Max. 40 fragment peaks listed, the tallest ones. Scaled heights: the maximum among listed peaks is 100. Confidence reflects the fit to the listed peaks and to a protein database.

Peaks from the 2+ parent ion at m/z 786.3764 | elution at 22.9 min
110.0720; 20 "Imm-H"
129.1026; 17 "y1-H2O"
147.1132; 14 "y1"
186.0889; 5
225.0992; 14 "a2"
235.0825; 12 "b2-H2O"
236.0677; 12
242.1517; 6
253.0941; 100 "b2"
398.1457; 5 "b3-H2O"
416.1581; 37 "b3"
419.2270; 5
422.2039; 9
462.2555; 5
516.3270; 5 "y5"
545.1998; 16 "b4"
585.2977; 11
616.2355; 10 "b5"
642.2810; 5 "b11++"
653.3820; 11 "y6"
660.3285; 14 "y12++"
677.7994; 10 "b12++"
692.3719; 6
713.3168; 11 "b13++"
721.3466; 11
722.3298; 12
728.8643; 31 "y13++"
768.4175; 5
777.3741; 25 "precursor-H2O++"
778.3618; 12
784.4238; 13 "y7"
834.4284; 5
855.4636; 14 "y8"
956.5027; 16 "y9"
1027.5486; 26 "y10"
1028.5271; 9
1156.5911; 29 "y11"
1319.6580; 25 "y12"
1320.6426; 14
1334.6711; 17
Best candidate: DHYEATAMHRAAAK, high, 99%
Mods: none
Chemical formula: C66H102N22O21S
Calculated mass: 1570.7311 Da
Cleavages seen: 12 of 13
Protein: 26S proteasome non-ATPase regulatory subunit 10 (PSMD10, O75832)
Organism: Homo sapiens
Order not fixed by the main ion series: R10-A11

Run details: organism=Homo sapiens. Experimental condition: method: Q Exactive, LC-MS/MS. Digestion of the proteins employed trypsin. MS/MS fragmentation: HCD.